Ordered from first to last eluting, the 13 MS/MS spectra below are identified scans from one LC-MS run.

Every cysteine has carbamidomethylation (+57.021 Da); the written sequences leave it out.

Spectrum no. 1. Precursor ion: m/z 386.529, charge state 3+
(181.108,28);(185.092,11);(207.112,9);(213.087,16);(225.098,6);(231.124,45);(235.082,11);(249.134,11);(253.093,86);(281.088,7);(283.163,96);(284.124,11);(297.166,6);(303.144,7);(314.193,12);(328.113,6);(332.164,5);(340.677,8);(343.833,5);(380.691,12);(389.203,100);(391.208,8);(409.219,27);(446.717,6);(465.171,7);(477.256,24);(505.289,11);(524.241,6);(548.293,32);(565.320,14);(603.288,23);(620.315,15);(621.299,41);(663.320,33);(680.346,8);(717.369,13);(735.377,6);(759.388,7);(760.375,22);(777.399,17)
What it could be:
#1 KHDPDAYRR (probable, 90%)
Elemental formula: C49H76N18O15; Calculated monoisotopic mass: 1156.5738 Da; Share of listed intensity explained: 72%; Protein match: Microtubule-associated protein (LMXM_05_0380, E9AKE4)
Peaks accounted for: {"185.092": "int. DP-CO", "213.087": "int. DP", "225.098": "int. HD-CO", "249.134": "b2-NH3", "253.093": "int. HD", "283.163": "y4^2", "284.124": "int. PDA", "314.193": "y2-NH3", "328.113": "int. DPD", "332.164": "y5-NH3^2", "340.677": "y5^2", "343.833": "y8^3", "380.691": "y6-NH3^2", "389.203": "y6^2", "391.208": "int. AYR", "446.717": "y7^2", "465.171": "int. HDPD", "477.256": "y3-NH3", "548.293": "y4-NH3", "565.320": "y4", "603.288": "int. PDAYR", "663.320": "y5-NH3", "680.346": "y5", "759.388": "y6-H2O", "760.375": "y6-NH3", "777.399": "y6"}

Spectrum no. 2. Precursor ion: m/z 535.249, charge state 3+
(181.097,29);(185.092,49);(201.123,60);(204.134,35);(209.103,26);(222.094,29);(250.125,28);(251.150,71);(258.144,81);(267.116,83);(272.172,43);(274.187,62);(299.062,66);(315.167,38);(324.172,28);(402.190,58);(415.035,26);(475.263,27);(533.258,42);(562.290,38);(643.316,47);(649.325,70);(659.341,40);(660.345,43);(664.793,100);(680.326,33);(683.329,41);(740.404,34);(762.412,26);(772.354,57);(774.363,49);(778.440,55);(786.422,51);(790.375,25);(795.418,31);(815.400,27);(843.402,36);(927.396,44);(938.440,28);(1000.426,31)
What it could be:
#1 GGMRPPSMADRGDEK (probable, 90%)
Elemental formula: C63H106N22O23S2; Calculated monoisotopic mass: 1602.7243 Da; Share of listed intensity explained: 22%; Protein match: MIF4G domain-containing protein (LMXM_36_6060, E9AU41)
Peaks accounted for: {"250.125": "b5^2", "258.144": "y2-H2O", "402.190": "b4", "664.793": "b13^2", "683.329": "b7", "772.354": "y7-H2O", "1000.426": "b10"}
Another precursor seems to contribute: RSPSSQEAISSATAGR (3+, m/z 535.61): y5 475.263, y6 562.290, b6 643.316, y7 649.325, y8 762.412

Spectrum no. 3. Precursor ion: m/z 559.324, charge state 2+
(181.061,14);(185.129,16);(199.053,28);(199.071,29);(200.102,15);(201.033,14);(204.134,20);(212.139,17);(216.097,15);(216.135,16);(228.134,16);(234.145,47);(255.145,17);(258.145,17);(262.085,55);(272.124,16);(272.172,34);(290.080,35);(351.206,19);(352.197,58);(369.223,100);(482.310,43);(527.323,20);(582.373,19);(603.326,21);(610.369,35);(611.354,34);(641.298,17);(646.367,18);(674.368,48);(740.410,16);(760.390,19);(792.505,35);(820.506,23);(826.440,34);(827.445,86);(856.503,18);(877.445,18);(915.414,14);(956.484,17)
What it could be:
#1 RVLM(+15.99)SAPLSK (probable, 90%)
Elemental formula: C48H88N14O14S; Calculated monoisotopic mass: 1116.6325 Da; Share of listed intensity explained: 20%
Peaks accounted for: {"216.135": "y2-H2O", "234.145": "y2", "527.323": "precursor-CH4SO^2", "603.326": "b5", "610.369": "b6-CH4SO", "646.367": "a6", "674.368": "b6", "820.506": "b8-CH4SO"}
Another precursor seems to contribute: CESQELPPR (2+, m/z 558.26): y2 272.172, b2 290.080, y3 369.223, y4 482.310, y5 611.354, y7 826.440

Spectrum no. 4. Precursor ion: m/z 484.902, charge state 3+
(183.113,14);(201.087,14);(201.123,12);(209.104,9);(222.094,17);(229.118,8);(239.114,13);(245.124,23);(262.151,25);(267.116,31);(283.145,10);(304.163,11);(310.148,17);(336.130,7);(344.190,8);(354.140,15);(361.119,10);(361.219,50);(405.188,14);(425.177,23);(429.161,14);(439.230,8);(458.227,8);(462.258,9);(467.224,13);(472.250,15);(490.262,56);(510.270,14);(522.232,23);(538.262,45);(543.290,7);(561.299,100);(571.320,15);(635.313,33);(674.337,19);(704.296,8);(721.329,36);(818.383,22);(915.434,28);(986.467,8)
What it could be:
#1 LDTHAPPCAEVSR (secure, 99%)
Elemental formula: C60H97N19O21S; Calculated monoisotopic mass: 1451.6827 Da; Share of listed intensity explained: 77%; Protein match: Uncharacterized protein (LMXM_05_0650, E9AKH1)
Peaks accounted for: {"201.087": "int. AE", "201.123": "a2", "209.104": "int. HA", "229.118": "b2", "239.114": "int. TH", "245.124": "y2-NH3", "262.151": "y2", "310.148": "int. THA", "336.130": "int. DTH-H2O", "344.190": "y3-NH3", "354.140": "int. DTH", "361.119": "int. CAE", "361.219": "y3", "425.177": "int. DTHA", "439.230": "a4", "467.224": "b4", "472.250": "y4-H2O", "490.262": "y4", "510.270": "a5", "538.262": "b5", "543.290": "y5-H2O", "561.299": "y5", "635.313": "b6", "704.296": "y6-NH3", "721.329": "y6", "818.383": "y7", "915.434": "y8", "986.467": "y9"}

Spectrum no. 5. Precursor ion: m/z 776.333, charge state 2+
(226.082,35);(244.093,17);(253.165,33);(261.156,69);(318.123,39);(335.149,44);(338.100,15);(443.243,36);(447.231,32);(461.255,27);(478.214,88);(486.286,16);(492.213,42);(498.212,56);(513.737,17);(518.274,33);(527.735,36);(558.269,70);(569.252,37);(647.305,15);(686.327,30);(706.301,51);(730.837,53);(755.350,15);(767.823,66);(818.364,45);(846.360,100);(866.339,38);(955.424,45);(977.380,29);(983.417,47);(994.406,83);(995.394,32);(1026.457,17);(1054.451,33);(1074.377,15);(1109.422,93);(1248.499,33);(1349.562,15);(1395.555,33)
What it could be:
#1 (+42.01)-MIRDQCHAYCR (secure, 99%)
Elemental formula: C62H98N22O19S3; Calculated monoisotopic mass: 1550.6541 Da; Share of listed intensity explained: 65%; Protein match: Uncharacterized protein (LMXM_31_0350, E9B2F6)
Peaks accounted for: {"244.093": "int. DQ", "318.123": "y2-NH3", "335.149": "y2", "443.243": "b3", "492.213": "b7^2", "498.212": "y3", "527.735": "b8^2", "558.269": "b4", "569.252": "y4", "686.327": "b5", "706.301": "y5", "767.823": "precursor-NH3^2", "818.364": "a6", "846.360": "b6", "866.339": "y6", "955.424": "a7", "983.417": "b7", "994.406": "y7", "1026.457": "a8", "1054.451": "b8", "1109.422": "y8", "1248.499": "y9-NH3"}

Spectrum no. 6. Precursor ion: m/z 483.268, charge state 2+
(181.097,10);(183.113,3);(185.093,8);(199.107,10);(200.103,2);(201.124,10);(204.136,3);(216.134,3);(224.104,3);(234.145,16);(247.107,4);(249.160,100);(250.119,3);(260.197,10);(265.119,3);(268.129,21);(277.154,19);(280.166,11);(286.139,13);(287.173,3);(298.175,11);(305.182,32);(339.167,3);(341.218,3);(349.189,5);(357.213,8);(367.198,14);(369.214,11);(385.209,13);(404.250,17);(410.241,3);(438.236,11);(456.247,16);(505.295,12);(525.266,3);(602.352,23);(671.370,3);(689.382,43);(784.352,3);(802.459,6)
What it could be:
#1 YLSPTVASK (secure, 99%)
Elemental formula: C44H72N10O14; Calculated monoisotopic mass: 964.5229 Da; Share of listed intensity explained: 84%; Protein match: Cyclic nucleotide-binding protein-like protein (LMXM_31_3970, E9B3H5)
Peaks accounted for: {"181.097": "int. PT-H2O", "183.113": "int. LS-H2O", "185.093": "int. SP", "199.107": "int. PT", "201.124": "int. LS", "216.134": "y2-H2O", "234.145": "y2", "249.160": "a2", "268.129": "int. SPT-H2O", "277.154": "b2", "280.166": "int. LSP-H2O", "286.139": "int. SPT", "287.173": "y3-H2O", "298.175": "int. LSP", "305.182": "y3", "369.214": "int. PTVA", "385.209": "int. SPTV", "404.250": "y4", "456.247": "int. PTVAS", "505.295": "y5", "602.352": "y6", "671.370": "y7-H2O", "689.382": "y7", "802.459": "y8"}

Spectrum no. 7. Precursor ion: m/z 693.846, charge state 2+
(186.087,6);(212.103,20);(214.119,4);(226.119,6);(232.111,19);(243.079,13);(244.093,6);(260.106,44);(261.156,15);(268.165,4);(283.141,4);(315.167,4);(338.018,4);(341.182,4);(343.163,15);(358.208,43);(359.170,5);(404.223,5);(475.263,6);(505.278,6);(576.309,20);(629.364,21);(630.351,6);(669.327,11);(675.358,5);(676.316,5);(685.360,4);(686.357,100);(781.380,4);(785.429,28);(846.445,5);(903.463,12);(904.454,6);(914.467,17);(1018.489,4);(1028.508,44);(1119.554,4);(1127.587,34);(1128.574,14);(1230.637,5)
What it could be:
#1 VCVNEVPNAQTR (secure, 99%)
Elemental formula: C56H95N19O20S; Calculated monoisotopic mass: 1385.6721 Da; Share of listed intensity explained: 64%; Protein match: Kinesin-like protein (LMXM_22_0560, E9AVN8)
Peaks accounted for: {"186.087": "int. NA", "212.103": "int. PN", "214.119": "int. VN", "232.111": "a2", "244.093": "int. NE", "260.106": "b2", "283.141": "int. PNA", "343.163": "int. VNE", "359.170": "b3", "404.223": "y3", "475.263": "y4", "669.327": "y6-NH3", "686.357": "y6", "785.429": "y7", "914.467": "y8", "1028.508": "y9", "1127.587": "y10"}

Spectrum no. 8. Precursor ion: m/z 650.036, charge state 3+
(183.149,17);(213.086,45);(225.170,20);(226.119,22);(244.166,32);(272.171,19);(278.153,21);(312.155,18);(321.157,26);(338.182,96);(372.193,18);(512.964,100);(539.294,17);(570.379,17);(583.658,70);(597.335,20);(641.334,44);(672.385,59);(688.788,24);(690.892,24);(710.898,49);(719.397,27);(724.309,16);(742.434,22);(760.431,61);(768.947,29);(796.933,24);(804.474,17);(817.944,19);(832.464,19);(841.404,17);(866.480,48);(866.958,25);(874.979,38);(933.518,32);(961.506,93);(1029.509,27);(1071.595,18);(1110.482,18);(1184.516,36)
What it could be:
#1 AKPDVPLRNERPVMGLR (probable, 90%)
Elemental formula: C84H146N28O23S; Calculated monoisotopic mass: 1947.0836 Da; Share of listed intensity explained: 31%; Protein match: Enkurin domain-containing protein (LMXM_24_0100, E9AWK0)
Peaks accounted for: {"312.155": "int. PDV", "583.658": "y15^3", "672.385": "y6", "710.898": "y12-NH3^2", "719.397": "y12^2", "760.431": "y13-NH3^2", "768.947": "y13^2", "817.944": "y14-NH3^2", "866.480": "y15-NH3^2", "874.979": "y15^2"}

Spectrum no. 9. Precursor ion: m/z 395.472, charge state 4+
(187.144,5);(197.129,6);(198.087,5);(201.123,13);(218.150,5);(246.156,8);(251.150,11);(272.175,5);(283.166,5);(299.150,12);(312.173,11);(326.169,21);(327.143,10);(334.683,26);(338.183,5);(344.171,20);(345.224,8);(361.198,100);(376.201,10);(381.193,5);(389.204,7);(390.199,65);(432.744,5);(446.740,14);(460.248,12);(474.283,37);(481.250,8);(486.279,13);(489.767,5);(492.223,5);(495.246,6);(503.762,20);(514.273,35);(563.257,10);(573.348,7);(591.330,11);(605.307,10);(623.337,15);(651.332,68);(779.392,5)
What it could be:
#1 RQGTAHQLNVIWR (secure, 99%)
Elemental formula: C69H111N25O18; Calculated monoisotopic mass: 1577.8539 Da; Share of listed intensity explained: 66%; Protein match: CCDC81 HU domain-containing protein (LMXM_36_5110, E9ATU5)
Peaks accounted for: {"326.169": "b6^2", "344.171": "y2-NH3", "361.198": "y2", "381.193": "b7-H2O^2", "390.199": "b7^2", "446.740": "b8^2", "474.283": "y3", "486.279": "a5", "495.246": "b9-NH3^2", "503.762": "b9^2", "514.273": "b5", "573.348": "y4", "623.337": "a6", "651.332": "b6", "779.392": "b7"}

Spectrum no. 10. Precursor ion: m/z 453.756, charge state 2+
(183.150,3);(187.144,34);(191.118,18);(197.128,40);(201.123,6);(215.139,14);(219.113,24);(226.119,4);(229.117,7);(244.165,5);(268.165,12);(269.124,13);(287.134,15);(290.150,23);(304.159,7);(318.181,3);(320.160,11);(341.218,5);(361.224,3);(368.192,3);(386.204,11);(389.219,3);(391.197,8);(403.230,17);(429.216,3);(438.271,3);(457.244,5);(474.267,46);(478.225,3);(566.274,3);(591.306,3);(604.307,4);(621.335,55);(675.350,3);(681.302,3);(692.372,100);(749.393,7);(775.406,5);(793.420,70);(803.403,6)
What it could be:
#1 ITAFAVER (secure, 99%)
Elemental formula: C41H67N11O12; Calculated monoisotopic mass: 905.4971 Da; Share of listed intensity explained: 89%; Protein match: Isobutyryl-CoA dehydrogenase, mitochondrial (LMXM_27_0930, E9AYZ5)
Peaks accounted for: {"187.144": "a2", "191.118": "int. AF-CO", "197.128": "b2-H2O", "201.123": "int. VE-CO", "215.139": "b2", "219.113": "int. AF", "229.117": "int. VE", "268.165": "b3-H2O", "287.134": "y2-NH3", "290.150": "int. AFA", "304.159": "y2", "318.181": "int. FAV", "320.160": "int. TAF", "386.204": "y3-NH3", "389.219": "int. AFAV", "391.197": "int. TAFA", "403.230": "y3", "457.244": "y4-NH3", "474.267": "y4", "604.307": "y5-NH3", "621.335": "y5", "675.350": "y6-NH3", "692.372": "y6", "775.406": "y7-H2O", "793.420": "y7"}

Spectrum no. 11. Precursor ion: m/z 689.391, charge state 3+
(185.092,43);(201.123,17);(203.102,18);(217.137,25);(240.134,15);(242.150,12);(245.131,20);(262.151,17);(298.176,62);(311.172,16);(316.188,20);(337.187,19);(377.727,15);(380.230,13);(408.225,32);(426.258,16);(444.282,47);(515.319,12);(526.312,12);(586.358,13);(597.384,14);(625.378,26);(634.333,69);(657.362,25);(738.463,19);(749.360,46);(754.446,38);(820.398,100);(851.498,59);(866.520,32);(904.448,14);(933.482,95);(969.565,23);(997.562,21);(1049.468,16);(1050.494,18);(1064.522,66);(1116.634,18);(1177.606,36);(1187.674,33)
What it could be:
#1 LRQQVIQMFAPPAAAPTVK (secure, 99%)
Elemental formula: C94H156N26O24S; Calculated monoisotopic mass: 2065.1507 Da; Share of listed intensity explained: 39%; Protein match: IQ calmodulin-binding motif family protein (LMXM_24_1350, E9AWX8)
Peaks accounted for: {"240.134": "int. PAA", "298.176": "int. PTV", "311.172": "int. PAAA", "337.187": "int. APPA", "377.727": "y8^2", "408.225": "int. PPAAA", "444.282": "y4", "515.319": "y5", "526.312": "b4", "586.358": "y6", "597.384": "a5", "625.378": "b5", "738.463": "b6", "754.446": "y8", "851.498": "y9", "866.520": "b7", "969.565": "a8", "997.562": "b8"}
Another precursor seems to contribute: TTLMLADQMISR (2+, m/z 690.36): b2 203.102, y2 262.151, b3 316.188, y5 634.333, y6 749.360, y7 820.398, y8 933.482, y9 1064.522, y10 1177.606

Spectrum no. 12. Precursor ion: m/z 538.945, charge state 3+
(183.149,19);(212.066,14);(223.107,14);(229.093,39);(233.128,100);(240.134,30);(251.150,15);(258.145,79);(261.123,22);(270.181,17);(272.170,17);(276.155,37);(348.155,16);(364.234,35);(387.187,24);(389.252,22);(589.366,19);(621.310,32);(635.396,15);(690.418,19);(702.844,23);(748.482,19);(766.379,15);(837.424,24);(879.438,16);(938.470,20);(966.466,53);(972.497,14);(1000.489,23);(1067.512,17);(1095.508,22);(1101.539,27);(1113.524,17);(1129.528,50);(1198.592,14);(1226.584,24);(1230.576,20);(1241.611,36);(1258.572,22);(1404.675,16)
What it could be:
#1 LPYSLDRFFAEEK (probable, 90%)
Elemental formula: C76H111N17O22; Calculated monoisotopic mass: 1613.8090 Da; Share of listed intensity explained: 27%; Protein match: Uncharacterized protein (LMXM_28_2540, E9B076)
Peaks accounted for: {"183.149": "a2", "258.145": "y2-H2O", "276.155": "y2", "348.155": "int. PYS", "387.187": "y3-H2O", "621.310": "y10^2", "702.844": "y11^2", "1241.611": "y10", "1404.675": "y11"}

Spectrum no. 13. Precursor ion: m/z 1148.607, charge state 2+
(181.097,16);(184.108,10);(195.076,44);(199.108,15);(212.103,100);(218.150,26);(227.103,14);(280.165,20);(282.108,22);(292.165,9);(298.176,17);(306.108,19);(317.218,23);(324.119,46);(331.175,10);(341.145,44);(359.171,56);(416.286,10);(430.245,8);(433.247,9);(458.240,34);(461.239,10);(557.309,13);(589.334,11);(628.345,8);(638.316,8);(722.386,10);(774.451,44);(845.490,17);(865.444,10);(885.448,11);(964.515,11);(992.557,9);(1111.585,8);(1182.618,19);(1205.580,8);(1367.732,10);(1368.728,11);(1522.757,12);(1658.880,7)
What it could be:
#1 NPEPTVYKFEVFAPNFVVAK (secure, 99%)
Elemental formula: C111H162N24O29; Calculated monoisotopic mass: 2295.1940 Da; Share of listed intensity explained: 83%
Peaks accounted for: {"181.097": "int. PT-H2O", "184.108": "a2", "195.076": "b2-NH3", "199.108": "int. PT", "212.103": "b2", "218.150": "y2", "227.103": "int. PE", "280.165": "int. PTV-H2O", "292.165": "int. YK", "298.176": "int. PTV", "317.218": "y3", "324.119": "b3-NH3", "341.145": "b3", "359.171": "int. PNF", "416.286": "y4", "458.240": "int. PNFV", "461.239": "int. PTVY", "557.309": "int. PNFVV", "589.334": "int. PTVYK", "628.345": "int. PNFVVA", "638.316": "b6", "774.451": "y7", "845.490": "y8", "992.557": "y9", "1205.580": "b10", "1367.732": "y12", "1368.728": "y12 M+1", "1522.757": "b13", "1658.880": "y14"}

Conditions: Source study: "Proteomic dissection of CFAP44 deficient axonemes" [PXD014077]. The specimen is from Leishmania mexicana MHOM/GT/2001/U1103. Experimental condition: strain: MHOM/GT/2001/U1103 Cas9 T7; material: flagellar skeletons (axonemes) of promastigotes; genotype: parental (Cas9 T7); extract: detergent- and salt-insoluble flagellar skeleton fraction. Protease used: trypsin. Acquired on Q Exactive with HCD.